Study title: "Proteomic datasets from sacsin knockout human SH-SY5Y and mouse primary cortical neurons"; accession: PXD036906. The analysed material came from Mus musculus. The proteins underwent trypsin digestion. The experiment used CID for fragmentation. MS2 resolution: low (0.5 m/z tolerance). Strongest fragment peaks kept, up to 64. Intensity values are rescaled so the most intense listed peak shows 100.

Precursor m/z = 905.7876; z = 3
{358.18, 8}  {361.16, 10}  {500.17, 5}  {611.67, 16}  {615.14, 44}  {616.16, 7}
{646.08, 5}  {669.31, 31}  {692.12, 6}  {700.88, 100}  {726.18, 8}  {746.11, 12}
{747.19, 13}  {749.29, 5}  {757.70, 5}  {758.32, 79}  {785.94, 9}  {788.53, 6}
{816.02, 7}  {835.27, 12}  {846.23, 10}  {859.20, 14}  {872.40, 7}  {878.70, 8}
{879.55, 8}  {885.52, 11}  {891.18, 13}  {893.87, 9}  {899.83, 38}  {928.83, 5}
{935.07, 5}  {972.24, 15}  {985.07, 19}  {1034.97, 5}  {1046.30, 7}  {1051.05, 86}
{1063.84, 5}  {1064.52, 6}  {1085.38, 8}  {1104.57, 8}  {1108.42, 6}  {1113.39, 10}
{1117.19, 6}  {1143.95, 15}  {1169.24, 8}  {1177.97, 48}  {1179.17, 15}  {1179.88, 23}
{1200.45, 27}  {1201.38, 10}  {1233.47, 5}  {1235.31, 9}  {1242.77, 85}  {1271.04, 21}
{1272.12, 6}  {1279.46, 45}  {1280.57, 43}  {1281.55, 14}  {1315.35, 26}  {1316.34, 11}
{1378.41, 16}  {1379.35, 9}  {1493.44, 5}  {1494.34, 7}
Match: no confident match
Observed mass: 2714.341 Da